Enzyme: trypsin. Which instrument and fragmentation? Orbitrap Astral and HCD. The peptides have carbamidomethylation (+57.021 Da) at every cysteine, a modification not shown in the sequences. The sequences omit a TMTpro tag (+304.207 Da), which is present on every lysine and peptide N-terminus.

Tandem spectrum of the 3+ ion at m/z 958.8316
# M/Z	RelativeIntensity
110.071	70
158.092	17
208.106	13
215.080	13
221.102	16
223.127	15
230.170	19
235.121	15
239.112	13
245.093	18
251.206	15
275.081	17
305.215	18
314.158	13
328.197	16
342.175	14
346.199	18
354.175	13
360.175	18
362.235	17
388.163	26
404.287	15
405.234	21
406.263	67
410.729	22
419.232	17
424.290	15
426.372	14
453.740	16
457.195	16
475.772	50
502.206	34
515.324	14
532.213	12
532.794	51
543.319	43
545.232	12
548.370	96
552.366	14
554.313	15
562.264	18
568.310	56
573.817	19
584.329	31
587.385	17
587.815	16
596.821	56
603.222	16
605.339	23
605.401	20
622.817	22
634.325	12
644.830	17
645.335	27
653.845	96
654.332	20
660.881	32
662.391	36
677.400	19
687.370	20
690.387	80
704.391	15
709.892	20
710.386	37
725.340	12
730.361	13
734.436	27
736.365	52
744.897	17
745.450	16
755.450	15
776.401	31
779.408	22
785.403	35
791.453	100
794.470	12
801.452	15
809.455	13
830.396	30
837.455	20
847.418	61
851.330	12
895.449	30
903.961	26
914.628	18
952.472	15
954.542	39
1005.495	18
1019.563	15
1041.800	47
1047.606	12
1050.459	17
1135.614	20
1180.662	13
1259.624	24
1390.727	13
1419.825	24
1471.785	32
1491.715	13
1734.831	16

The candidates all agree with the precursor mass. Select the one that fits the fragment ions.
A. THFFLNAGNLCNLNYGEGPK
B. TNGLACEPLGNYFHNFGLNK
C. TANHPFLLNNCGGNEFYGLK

Candidate A, THFFLNAGNLCNLNYGEGPK.

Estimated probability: 99%
Ions assigned: 791.45 [y5]; 548.37 [y2]; 653.85 [b9(2+)]; 690.39 [b3]; 110.07 [immonium H]; 406.26 [b1]; 847.42 [b12(2+)]; 596.82 [b8(2+)]; 568.31 [b7(2+)]; 532.79 [b6(2+)]; 475.77 [b5(2+)]; 543.32 [b2]; 710.39 [b10(2+)]; 662.39 [a3]; 502.21 [NLCN internal]; 776.40 [y11-NH3(2+)]; 895.45 [b13-NH3(2+)]; 645.34 [b9-NH3(2+)]; 734.44 [y4]; 388.16 [NLC internal]; 903.96 [b13(2+)]; 1135.61 [b7]; 837.46 [b4]; 605.40 [y3]; 305.22 [whole tag]; 275.08 [CN internal]; 644.83 [b9-H2O(2+)]; 419.23 [b4(2+)]; 587.39 [y3-H2O]; 587.82 [b8-H2O(2+)]; 952.47 [b14-NH3(2+)]; 515.32 [a2]; 342.18 [NLN internal]; 809.46 [a4]